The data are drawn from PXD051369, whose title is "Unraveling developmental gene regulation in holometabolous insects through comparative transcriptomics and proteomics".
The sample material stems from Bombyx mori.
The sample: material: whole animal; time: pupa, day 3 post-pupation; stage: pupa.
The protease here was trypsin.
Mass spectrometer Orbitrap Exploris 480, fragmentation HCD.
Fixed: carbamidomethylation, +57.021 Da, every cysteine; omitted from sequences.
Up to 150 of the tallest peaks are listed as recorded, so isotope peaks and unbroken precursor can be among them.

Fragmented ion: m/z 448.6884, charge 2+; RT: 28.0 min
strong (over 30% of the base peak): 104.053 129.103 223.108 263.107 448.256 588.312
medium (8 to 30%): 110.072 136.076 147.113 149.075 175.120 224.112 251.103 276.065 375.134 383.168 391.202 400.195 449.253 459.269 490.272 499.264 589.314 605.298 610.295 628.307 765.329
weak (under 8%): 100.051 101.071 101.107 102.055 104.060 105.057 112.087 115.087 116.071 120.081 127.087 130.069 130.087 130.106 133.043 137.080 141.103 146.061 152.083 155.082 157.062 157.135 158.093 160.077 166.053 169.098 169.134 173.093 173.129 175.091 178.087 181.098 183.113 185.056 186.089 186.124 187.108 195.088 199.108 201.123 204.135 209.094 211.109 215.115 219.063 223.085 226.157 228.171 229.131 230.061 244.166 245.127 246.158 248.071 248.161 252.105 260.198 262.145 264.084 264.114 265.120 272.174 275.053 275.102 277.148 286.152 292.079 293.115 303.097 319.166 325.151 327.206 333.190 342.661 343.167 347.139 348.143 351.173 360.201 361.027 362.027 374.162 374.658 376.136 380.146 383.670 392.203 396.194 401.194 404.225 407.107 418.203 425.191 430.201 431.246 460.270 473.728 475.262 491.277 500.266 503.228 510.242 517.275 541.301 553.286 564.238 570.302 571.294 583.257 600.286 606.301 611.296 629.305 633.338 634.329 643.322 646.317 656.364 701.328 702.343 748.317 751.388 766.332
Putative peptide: MCDVKPM[Oxidation]
Match confidence: probable, 95%
Mods: oxidation on M7 | Chemical formula: C35H61N9O12S3 | Precursor mass error: +2.3 ppm | Intensity explained: 29% | Cleavages seen: 6 of 6 | Neutral mass: 895.362 Da | Specificity: one end was not made by the enzyme
Peak annotations:
166.05 → y1+
263.11 → y2+
391.20 → y3+
490.27 → y4+
605.30 → y5+
765.33 → y6+
383.17 → y6++
292.08 → b2+
407.11 → b3+
102.06 → y1-CH4SO+
199.11 → y2-CH4SO+
327.21 → y3-CH4SO+
541.30 → y5-CH4SO+
701.33 → y6-CH4SO+
374.16 → y6-H2O++
374.66 → y6-NH3++
264.08 → a2+
375.13 → internal CDV
503.23 → internal CDVK
101.11 → K immonium
104.05 → M immonium
133.04 → C(cam) immonium
105.06 → M immonium 13C
376.14 → internal CDV 13C
383.67 → y6++ 13C
392.20 → y3+ 13C
491.28 → y4+ 13C
606.30 → y5+ 13C
766.33 → y6+ 13C